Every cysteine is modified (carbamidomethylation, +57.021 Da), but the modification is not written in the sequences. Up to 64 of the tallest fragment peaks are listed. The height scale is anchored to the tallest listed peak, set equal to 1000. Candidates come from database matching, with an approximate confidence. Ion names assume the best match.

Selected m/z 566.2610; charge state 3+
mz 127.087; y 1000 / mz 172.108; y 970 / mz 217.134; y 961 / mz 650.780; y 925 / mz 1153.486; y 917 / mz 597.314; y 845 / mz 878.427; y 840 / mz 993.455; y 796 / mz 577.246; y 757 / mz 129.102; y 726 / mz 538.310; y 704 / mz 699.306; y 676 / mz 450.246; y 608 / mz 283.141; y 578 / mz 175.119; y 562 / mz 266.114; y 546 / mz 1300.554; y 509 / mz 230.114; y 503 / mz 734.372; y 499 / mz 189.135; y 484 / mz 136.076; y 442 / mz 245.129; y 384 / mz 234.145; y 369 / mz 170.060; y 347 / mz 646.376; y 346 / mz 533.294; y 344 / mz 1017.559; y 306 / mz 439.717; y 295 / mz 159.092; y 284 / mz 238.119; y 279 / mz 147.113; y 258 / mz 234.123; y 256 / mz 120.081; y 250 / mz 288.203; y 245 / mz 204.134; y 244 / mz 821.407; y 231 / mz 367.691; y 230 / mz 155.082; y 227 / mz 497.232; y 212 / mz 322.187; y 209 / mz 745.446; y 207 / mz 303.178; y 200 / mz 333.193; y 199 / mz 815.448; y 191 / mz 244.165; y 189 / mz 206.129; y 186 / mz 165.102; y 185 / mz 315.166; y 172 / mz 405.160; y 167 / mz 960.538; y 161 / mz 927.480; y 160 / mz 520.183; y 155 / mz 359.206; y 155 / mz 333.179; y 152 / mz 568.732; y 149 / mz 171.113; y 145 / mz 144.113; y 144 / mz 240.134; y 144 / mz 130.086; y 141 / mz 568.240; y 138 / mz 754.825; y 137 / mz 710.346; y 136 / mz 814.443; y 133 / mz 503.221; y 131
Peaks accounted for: y1 +R 175.119, y2 +Q 303.178, y3 +F 450.246, y4 +F 597.314, y5 +H 734.372, y5(2+) 367.691, y6 +S 821.407, y7 +G 878.427, y7(2+) 439.717, y8 +D 993.455, y8(2+) 497.232, y9 +C 1153.486, y9(2+) 577.246, y10 +F 1300.554, y10(2+) 650.780, y11(2+) +P 699.306, b1 +[Carbamyl]-K 172.108, y9-H2O(2+) 568.240, y9-NH3(2+) 568.732, y12-NH3(2+) 754.825, b2-NH3 283.141, a1 144.113, int. PF-CO 217.134, int. PF 245.129, int. PFC 405.160, int. PFCD 520.183, immonium F 120.081
Peptide call: [Carbamyl]-KQPFCDGSHFFQR - near certain
PTMs: carbamylation on the N-terminus
Calculated monoisotopic mass: 1695.7576 Da
Mass error: +2.1 ppm
Intensity explained: 55%
Bonds covered: 12 of 12
From protein: CDGSH iron-sulfur domain-containing protein 3, mitochondrial (CISD3, P0C7P0)
Taxon: Homo sapiens
Measured neutral mass: 1695.761 Da
Order not fixed by the main ion series: none

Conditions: Derived from Homo sapiens. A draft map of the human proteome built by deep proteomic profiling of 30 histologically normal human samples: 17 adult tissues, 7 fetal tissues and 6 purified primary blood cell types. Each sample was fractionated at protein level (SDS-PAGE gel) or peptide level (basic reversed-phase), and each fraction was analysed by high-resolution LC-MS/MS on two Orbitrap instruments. Sample conditions: clinical group: histologically normal; time: adult; material: CD4+ T cells; extract: basic reversed-phase peptide fractionation; method: basic reversed-phase fractionation, LTQ Orbitrap Elite; fraction: 11. Proteolytic enzyme: trypsin. Fragmentation method: HCD.